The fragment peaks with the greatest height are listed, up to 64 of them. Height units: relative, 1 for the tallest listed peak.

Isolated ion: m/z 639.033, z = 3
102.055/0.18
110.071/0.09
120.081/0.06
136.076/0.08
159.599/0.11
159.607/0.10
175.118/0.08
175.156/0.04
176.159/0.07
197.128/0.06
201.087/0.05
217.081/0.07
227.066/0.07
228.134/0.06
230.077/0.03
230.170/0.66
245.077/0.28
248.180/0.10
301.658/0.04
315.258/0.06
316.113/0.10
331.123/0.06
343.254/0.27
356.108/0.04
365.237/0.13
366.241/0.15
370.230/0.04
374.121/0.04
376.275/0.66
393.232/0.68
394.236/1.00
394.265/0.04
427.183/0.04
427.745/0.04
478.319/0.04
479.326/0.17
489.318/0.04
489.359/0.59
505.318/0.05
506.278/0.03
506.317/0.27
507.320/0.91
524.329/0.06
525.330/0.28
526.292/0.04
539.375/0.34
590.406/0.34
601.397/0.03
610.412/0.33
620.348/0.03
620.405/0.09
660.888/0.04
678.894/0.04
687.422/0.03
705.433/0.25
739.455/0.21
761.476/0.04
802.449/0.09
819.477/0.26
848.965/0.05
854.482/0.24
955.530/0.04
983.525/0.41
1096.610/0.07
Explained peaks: 102.055 [immonium E], 230.170 [whole tag], 315.258 [a1], 316.113 [internal AED], 331.123 [internal NDT], 343.254 [b1], 356.108 [internal EDE-H2O], 374.121 [internal EDE], 376.275 [y1], 489.359 [y2], 539.375 [b3], 590.406 [y3], 610.412 [b4], 687.422 [y4-H2O], 705.433 [y4], 739.455 [b5], 802.449 [y5-NH3], 819.477 [y5], 854.482 [b6], 955.530 [a7], 983.525 [b7], 1096.610 [b8]
Best hit: (tmt)-LPVAEDELNDTIK(tmt), firm
Mods: a TMT 6/10/11-plex tag on the N-terminus and a TMT 6/10/11-plex tag on K13; Chemical formula: C79[13C]8H145N17[15N]2O28; Theoretical neutral mass: 1914.0716 Da; Cleavages seen: 11 of 12; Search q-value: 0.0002; Order taken from the database: P2-V3

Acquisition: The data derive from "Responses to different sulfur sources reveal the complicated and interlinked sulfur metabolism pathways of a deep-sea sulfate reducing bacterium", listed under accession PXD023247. The specimen is from Oceanidesulfovibrio marinus. Cells lysed by sonication in 8 M urea; reduced, alkylated, trypsin digested; TMT labelled, pooled; high-pH reverse-phase fractionation; nanoLC-MS/MS on Q Exactive Plus, NSI positive mode, data-dependent acquisition. Recorded for this sample: run type: fraction series; strain: CS1; material: cells. The enzyme used for digestion was trypsin. Which instrument and fragmentation? Q Exactive Plus and HCD.